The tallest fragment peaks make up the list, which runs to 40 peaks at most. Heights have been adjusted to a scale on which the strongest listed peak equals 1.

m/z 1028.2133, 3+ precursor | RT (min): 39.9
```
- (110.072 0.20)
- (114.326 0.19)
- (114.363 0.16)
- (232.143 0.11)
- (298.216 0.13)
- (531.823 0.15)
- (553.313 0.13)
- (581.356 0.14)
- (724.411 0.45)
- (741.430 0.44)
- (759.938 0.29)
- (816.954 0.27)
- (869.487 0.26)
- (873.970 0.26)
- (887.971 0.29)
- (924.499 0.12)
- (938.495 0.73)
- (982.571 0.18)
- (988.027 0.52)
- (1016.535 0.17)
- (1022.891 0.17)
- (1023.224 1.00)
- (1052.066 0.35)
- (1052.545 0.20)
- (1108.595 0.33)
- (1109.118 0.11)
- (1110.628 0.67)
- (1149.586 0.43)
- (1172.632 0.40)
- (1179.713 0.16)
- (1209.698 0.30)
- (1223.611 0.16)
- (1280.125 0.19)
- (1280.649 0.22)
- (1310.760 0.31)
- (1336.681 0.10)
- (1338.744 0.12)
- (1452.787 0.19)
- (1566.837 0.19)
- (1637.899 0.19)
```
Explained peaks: 938.50: y18²⁺; 1110.63: b10; 1149.59: y22²⁺; 887.97: y17²⁺; 1280.13: y24²⁺; 298.22: b3; 1338.74: y13-H2O; 1336.68: y25²⁺
Putative peptide: AILLLNFPNNPTGYTPGEREAAGIVEAVR, 0.90
Modifications: none
Share of listed intensity explained: 24%
Backbone bonds with an ion: 7 of 28
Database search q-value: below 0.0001
Organism: Acididesulfobacillus acetoxydans
Measured neutral mass: 3081.618 Da
Residues whose order the peaks leave open: A1-L3, N6-F7, P8-N10, G13-R29
Probably mixed in: AIRPDTILLSVMHANNEVGAIQPVAEIGR/3 at m/z 1028.90, with 232.14: y2; 553.31: b5; 741.43: y7; 869.49: y8; 982.57: y9; 1179.71: b11; 1209.70: y12; 1310.76: b12; 1452.79: y14; 1566.84: y15

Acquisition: Organism: Acididesulfobacillus acetoxydans. Protease: trypsin. Instrument: Orbitrap Exploris 480 (fragmentation by HCD).